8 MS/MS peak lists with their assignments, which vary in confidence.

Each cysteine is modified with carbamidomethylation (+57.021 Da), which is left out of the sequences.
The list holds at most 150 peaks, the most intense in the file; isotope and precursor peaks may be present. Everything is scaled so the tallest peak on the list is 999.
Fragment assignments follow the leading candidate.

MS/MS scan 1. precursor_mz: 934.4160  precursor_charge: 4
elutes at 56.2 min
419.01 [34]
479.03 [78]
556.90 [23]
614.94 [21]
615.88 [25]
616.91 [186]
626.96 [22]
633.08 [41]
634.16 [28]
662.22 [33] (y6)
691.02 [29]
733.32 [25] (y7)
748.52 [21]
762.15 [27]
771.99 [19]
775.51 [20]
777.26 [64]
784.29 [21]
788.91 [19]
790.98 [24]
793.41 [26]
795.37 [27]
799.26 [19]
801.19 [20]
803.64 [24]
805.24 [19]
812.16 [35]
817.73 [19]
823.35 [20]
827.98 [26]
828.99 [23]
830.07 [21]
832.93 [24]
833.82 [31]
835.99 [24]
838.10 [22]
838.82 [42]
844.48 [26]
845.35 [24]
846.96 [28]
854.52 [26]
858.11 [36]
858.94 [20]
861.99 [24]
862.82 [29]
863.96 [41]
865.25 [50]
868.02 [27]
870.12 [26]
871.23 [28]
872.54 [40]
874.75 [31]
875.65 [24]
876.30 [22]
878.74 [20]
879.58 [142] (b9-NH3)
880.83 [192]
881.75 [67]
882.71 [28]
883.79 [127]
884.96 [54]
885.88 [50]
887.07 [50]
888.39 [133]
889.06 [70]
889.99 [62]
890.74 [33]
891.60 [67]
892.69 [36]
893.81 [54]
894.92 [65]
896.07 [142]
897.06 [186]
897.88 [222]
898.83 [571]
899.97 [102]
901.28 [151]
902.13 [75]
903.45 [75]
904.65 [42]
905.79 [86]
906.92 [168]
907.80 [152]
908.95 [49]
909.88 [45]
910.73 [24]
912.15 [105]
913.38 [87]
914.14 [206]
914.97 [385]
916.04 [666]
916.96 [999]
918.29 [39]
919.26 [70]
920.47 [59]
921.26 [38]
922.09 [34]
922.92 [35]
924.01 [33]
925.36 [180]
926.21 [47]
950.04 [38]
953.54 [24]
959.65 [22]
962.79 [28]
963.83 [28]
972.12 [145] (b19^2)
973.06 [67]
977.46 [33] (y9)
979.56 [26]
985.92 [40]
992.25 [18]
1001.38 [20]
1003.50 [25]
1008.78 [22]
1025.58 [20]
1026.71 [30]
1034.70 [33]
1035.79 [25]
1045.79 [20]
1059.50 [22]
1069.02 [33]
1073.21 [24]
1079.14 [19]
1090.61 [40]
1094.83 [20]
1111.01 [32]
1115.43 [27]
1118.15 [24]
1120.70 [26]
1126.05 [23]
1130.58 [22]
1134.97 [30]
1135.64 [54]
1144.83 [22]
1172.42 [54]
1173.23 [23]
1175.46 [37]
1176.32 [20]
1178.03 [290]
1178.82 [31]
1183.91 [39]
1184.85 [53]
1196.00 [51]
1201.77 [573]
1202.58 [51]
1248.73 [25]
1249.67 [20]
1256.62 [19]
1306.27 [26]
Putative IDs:
- QSVDGKAPLATGEDDDDEVPDLVENFDEASKNEAN via the M+1 peak (0.15)
- QSVDGKAPLATGEDDDDEVPDLVEN[+0.9840]FDEASKNEAN (0.05)
- Q[+0.9840]SVDGKAPLATGEDDDDEVPDLVENFDEASKNEAN (0.05)

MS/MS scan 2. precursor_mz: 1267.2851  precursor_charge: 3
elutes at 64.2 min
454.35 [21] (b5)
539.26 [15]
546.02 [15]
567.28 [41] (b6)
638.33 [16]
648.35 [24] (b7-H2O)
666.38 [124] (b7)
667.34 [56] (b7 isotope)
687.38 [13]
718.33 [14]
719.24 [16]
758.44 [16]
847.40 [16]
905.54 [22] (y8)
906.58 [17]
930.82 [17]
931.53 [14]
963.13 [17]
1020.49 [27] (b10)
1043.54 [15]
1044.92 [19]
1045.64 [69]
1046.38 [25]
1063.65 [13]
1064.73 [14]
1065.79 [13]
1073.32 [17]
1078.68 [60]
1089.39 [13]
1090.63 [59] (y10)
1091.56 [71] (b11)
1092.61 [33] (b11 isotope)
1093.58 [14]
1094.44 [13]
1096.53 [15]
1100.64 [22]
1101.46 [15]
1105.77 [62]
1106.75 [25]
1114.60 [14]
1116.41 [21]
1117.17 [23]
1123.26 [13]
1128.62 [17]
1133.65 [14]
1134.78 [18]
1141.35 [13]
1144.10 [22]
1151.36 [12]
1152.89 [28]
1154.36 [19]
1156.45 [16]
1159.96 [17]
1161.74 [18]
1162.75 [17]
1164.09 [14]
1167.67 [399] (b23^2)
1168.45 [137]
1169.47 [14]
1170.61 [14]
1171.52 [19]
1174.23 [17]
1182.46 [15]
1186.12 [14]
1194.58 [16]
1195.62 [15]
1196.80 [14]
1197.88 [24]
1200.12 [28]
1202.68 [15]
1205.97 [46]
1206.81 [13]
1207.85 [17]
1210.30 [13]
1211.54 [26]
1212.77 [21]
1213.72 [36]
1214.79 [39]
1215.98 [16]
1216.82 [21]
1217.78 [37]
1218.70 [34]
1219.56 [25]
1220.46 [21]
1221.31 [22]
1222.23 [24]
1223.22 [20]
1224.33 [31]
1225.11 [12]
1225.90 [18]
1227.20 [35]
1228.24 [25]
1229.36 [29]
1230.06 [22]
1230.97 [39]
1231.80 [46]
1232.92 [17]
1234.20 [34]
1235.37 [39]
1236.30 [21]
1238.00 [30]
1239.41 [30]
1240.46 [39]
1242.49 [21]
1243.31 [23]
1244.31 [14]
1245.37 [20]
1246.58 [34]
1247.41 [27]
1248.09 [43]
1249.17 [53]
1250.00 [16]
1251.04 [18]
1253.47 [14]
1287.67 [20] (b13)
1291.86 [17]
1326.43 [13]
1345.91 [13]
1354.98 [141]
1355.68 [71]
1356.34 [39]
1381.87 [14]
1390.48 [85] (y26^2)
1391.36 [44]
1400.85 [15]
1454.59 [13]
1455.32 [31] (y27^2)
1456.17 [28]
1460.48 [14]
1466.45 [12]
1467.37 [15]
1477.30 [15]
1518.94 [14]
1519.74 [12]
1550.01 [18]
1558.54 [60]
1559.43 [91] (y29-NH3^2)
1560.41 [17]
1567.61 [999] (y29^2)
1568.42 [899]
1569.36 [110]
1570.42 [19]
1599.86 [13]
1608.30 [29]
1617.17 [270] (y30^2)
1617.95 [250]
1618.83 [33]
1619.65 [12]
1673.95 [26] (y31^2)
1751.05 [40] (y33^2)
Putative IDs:
- SPDPGIVPQEAPVGN[+0.9840]SLSELSEENFDGKFANLTPSR (0.35)
- SPDPGIVPQEAPVGNSLSELSEEN[+0.9840]FDGKFANLTPSR (0.35)

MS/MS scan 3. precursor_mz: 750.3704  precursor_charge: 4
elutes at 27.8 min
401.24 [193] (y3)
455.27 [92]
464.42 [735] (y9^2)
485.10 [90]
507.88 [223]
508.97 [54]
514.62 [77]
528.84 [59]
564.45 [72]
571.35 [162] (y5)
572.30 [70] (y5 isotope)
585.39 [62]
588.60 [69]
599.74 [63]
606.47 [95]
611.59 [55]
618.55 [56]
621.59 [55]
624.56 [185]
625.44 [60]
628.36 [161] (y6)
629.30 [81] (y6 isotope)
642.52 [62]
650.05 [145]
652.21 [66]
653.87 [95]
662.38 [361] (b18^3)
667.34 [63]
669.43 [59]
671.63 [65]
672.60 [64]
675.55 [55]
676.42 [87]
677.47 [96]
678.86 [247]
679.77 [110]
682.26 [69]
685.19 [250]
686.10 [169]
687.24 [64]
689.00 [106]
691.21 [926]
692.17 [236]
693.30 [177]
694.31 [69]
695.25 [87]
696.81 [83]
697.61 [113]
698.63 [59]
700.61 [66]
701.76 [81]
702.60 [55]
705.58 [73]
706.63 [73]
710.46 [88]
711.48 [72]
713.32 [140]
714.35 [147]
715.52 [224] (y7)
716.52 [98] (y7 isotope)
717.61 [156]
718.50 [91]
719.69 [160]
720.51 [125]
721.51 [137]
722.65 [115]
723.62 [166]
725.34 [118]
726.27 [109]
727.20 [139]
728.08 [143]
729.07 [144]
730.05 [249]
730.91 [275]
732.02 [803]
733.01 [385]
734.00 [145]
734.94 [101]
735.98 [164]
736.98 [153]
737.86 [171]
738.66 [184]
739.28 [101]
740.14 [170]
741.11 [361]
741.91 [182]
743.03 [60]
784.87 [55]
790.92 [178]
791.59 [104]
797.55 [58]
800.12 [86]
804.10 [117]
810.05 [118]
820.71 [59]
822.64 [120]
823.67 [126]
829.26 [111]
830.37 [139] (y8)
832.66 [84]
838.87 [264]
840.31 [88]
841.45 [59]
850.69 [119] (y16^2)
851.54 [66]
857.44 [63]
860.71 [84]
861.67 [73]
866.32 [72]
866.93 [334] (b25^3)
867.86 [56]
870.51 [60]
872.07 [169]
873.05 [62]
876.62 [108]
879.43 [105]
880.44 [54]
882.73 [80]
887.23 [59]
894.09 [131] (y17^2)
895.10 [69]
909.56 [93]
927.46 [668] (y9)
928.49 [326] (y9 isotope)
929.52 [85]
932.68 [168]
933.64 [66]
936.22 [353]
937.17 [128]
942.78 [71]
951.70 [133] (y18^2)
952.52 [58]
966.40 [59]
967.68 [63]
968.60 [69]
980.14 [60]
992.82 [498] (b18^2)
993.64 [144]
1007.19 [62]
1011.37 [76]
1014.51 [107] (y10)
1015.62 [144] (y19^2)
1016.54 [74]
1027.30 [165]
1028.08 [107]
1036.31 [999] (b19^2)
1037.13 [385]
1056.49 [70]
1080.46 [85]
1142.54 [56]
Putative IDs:
- GGEQIN[+0.9840]KIQQDSGCKVQISPDSGGLPER (0.30)
- GGEQINKIQ[+0.9840]QDSGCKVQISPDSGGLPER (0.20)
- GGEQINKIQQ[+0.9840]DSGCKVQISPDSGGLPER (0.15)
- GGEQINKIQQDSGCKVQISPDSGGLPER via the M+1 peak (0.15)

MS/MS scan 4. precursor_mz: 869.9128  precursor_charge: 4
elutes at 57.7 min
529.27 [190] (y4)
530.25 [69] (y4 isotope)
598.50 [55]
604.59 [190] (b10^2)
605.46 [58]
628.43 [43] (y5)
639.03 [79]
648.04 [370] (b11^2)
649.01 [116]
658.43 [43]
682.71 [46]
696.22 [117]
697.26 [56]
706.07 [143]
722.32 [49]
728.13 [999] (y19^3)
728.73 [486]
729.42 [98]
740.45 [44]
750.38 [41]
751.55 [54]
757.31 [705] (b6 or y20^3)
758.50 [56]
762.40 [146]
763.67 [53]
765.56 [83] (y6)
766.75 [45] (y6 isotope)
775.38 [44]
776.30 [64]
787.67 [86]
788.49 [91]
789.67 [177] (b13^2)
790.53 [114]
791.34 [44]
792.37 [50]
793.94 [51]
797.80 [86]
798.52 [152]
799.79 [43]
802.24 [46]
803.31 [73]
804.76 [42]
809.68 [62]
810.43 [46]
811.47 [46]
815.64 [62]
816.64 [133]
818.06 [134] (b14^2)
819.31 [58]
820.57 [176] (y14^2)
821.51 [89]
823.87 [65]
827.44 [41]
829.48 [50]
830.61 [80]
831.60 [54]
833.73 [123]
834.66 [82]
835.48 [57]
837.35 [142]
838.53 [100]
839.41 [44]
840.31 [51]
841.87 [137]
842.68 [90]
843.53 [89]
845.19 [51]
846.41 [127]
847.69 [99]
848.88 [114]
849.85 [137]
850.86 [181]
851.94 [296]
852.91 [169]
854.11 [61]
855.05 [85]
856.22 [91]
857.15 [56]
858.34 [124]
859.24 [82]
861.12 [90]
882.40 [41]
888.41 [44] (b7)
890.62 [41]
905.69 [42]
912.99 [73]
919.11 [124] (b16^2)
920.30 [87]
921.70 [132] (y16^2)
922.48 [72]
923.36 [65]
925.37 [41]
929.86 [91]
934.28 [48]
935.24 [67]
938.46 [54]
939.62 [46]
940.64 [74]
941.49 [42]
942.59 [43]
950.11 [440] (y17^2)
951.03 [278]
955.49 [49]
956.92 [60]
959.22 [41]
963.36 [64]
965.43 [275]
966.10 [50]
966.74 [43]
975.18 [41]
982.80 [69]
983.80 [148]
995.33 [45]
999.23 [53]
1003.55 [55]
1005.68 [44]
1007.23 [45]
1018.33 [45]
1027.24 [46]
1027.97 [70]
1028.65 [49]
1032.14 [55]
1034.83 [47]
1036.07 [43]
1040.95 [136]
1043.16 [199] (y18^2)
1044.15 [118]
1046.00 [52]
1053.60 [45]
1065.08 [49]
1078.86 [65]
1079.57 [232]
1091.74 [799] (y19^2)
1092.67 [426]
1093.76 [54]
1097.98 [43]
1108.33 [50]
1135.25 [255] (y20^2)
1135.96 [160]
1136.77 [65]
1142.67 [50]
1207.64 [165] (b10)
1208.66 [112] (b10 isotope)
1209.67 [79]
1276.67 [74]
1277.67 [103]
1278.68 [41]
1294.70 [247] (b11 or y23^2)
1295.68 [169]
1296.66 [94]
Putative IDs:
- IKDIRMMYGVSPWGDSPIDFEDSAHVPCPR via the M+1 peak (0.90)
Protein match: Acetyl-CoA carboxylase 1 (ACACA, Q13085) | Taxon: Homo sapiens | Stretches of unproven order: I1-M7, Y8-V10, D15-S16, P17-A24, P27-R30

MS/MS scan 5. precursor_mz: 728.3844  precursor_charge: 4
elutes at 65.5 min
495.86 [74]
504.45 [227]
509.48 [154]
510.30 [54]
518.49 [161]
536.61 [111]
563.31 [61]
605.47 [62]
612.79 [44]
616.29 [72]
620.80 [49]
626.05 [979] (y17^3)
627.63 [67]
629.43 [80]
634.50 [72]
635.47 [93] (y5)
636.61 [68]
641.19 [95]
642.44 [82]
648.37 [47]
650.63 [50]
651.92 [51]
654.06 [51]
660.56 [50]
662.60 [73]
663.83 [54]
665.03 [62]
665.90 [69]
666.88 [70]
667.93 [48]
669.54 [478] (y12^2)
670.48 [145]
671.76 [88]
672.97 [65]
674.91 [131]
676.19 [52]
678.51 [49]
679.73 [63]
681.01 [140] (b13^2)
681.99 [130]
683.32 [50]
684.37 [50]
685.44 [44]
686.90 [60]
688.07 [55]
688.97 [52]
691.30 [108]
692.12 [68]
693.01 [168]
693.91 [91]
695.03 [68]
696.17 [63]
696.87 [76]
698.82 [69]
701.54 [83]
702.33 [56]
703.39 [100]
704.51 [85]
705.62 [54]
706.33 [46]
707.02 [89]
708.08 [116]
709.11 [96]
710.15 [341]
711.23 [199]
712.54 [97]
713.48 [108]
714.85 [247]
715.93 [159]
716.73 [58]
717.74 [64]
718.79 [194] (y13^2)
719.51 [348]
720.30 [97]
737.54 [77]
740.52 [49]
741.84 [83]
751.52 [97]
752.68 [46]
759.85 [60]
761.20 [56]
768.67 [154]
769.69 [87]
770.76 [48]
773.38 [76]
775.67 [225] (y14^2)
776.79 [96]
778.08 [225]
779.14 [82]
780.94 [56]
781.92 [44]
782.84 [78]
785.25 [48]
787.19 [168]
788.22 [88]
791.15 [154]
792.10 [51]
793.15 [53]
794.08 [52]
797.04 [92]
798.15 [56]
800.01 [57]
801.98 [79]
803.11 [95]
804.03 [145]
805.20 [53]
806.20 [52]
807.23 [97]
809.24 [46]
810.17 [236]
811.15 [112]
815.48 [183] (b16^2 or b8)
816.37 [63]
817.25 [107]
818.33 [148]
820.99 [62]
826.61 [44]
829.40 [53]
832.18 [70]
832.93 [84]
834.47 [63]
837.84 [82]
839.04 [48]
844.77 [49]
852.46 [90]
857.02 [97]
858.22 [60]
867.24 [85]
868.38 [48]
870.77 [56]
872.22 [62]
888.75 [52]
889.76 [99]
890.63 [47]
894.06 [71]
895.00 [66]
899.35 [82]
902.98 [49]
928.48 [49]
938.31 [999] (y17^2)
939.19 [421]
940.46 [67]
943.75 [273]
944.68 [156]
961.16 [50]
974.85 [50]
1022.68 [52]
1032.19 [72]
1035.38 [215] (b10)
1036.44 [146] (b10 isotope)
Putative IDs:
- GATDIDKNGYPDLIVGAFGVDRAILYR via the M+1 peak (0.95)
Protein match: Integrin alpha-V (ITGAV, P06756) | Taxon: Homo sapiens | Stretches of unproven order: G1-Y10, P11-L13, G16-R22, A23-R27

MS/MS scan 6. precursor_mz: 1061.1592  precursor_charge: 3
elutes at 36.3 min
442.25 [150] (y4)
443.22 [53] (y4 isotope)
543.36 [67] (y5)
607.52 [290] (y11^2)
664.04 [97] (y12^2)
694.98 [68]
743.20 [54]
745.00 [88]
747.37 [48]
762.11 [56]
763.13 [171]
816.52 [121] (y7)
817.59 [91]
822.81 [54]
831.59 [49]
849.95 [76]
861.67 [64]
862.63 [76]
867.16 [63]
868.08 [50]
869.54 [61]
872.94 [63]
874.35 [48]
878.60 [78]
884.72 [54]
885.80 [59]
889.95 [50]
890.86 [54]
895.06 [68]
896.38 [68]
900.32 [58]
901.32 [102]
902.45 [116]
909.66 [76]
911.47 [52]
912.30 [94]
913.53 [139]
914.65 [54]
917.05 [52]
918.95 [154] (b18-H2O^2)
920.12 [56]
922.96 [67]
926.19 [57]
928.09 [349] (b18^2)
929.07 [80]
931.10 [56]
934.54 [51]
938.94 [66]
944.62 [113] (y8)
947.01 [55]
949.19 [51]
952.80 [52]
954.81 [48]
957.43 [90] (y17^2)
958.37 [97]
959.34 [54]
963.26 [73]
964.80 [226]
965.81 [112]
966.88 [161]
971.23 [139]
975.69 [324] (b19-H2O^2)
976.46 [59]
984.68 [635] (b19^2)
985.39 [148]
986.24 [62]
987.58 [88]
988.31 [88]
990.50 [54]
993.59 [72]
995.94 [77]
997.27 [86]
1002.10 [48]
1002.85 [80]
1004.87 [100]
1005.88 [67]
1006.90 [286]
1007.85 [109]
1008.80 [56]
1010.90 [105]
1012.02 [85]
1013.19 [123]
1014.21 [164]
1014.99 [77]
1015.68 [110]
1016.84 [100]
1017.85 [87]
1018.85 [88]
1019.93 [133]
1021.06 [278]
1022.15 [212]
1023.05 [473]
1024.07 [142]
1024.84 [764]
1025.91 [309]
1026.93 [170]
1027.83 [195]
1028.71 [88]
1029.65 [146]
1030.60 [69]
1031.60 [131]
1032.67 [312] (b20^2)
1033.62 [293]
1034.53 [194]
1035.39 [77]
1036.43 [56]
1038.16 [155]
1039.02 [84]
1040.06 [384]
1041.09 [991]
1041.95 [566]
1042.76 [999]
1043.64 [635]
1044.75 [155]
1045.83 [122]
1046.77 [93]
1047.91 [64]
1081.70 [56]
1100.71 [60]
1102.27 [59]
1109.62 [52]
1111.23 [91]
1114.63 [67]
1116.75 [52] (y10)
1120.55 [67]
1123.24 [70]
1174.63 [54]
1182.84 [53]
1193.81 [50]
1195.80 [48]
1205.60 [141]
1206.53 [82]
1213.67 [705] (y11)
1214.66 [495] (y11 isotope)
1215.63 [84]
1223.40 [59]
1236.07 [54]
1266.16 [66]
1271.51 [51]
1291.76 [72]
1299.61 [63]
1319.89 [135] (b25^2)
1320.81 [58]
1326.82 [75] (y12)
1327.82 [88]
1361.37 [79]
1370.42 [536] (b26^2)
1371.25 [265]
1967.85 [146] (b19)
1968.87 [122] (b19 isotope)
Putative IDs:
- ASESTARSSSSESEDEDVIPATQCLTPGIR via the M+1 peak (0.90)
Protein match: Treacle protein (TCOF1, Q13428) | Taxon: Homo sapiens | Stretches of unproven order: A1-S13, E14-V18, A21-T22, C24-L25, P27-R30

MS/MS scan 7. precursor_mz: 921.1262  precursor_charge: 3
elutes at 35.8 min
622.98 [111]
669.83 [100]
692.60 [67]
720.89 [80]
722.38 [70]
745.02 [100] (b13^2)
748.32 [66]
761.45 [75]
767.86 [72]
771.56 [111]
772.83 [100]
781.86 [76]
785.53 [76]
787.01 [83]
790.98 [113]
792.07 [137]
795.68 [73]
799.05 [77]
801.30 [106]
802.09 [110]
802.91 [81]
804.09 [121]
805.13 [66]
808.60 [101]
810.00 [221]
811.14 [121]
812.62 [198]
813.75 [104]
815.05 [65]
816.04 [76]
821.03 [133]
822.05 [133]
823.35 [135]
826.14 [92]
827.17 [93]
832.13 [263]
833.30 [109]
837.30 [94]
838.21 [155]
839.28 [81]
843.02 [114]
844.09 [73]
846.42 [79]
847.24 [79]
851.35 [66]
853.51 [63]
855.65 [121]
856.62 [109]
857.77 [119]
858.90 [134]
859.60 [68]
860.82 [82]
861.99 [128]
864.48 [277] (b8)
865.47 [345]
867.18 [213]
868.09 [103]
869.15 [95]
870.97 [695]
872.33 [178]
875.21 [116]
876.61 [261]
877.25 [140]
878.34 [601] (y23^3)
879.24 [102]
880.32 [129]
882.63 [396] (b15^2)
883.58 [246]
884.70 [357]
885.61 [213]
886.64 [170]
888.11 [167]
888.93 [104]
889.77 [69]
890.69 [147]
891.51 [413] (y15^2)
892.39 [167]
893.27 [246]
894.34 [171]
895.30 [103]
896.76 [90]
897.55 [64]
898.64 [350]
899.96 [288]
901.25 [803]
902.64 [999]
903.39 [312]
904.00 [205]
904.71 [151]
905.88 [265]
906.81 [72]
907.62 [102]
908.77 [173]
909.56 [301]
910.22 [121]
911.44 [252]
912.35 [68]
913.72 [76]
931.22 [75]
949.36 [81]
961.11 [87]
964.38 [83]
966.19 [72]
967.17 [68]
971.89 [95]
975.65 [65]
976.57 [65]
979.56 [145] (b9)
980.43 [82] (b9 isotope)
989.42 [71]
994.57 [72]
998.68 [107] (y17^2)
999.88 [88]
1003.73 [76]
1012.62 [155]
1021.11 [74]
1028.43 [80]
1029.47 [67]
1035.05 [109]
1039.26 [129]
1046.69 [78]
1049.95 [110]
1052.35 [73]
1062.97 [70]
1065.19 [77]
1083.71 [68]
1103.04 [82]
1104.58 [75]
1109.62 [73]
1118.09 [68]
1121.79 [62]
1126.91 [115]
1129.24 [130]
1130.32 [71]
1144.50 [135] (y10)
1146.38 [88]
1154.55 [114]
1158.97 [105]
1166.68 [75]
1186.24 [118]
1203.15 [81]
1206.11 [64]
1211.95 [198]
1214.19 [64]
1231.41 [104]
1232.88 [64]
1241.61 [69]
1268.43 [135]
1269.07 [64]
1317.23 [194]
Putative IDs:
- KPISTHTVDFTFNKFNKSYNGTVD via the M+1 peak (0.40)

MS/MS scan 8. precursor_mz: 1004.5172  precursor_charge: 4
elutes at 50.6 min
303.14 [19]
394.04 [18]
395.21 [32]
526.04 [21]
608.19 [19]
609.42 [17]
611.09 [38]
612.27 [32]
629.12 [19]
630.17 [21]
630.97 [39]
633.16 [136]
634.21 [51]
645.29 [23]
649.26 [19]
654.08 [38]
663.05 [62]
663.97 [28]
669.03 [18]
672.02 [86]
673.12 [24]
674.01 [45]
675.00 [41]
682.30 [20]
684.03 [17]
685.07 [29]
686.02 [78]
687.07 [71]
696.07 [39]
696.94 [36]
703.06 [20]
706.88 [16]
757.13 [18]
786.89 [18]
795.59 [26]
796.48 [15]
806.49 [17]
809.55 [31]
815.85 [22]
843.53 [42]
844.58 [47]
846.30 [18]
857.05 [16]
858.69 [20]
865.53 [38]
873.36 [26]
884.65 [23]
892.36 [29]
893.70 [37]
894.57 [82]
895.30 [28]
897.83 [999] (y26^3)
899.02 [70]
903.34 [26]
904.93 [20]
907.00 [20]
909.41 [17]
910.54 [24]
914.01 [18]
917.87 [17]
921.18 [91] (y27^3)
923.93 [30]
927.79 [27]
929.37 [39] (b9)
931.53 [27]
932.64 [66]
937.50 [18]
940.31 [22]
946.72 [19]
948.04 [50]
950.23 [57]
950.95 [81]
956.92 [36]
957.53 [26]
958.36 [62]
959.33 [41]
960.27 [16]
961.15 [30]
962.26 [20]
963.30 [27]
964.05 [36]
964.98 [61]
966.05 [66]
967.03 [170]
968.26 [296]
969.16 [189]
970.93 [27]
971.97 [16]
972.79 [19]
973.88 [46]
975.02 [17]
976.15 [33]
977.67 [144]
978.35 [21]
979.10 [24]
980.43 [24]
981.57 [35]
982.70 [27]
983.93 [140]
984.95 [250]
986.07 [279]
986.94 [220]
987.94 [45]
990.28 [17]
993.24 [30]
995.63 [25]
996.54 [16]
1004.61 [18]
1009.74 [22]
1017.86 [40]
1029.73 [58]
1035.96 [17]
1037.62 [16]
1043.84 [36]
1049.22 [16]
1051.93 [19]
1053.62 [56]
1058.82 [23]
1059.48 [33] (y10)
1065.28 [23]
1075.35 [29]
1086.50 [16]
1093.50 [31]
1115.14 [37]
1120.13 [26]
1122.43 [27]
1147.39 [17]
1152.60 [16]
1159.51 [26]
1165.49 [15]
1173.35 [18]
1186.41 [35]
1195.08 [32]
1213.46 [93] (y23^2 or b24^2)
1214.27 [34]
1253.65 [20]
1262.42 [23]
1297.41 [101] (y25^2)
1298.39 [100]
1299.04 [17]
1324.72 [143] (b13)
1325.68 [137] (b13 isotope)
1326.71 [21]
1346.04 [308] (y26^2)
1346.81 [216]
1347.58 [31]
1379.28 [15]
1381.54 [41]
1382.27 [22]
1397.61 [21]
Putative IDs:
- SSGPWNKTAPVQAPPAPVIVTETPEPAMTSGVYRPPGAR via the M+1 peak (0.25)
- SSGPWNKTAPVQ[+0.9840]APPAPVIVTETPEPAMTSGVYRPPGAR (0.05)

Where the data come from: Species in the dataset: Homo sapiens and Mus musculus. ITGAV immunoprecipitation with biotinylated antibody and streptavidin magnetic beads; SDS-PAGE in-gel trypsin digestion; nanoLC C18 120 min gradient; Orbitrap Fusion positive-mode DDA, FT MS1 and ion-trap CID MS2. Sample details: treatment: ITGAV immunoprecipitation; extract: anti-ITGAV pull-down with streptavidin magnetic beads. Digestion was done with trypsin. Peptides were fragmented with CID and the spectra were recorded on Orbitrap Fusion Lumos. Expect fragment mass errors of up to 0.5 m/z.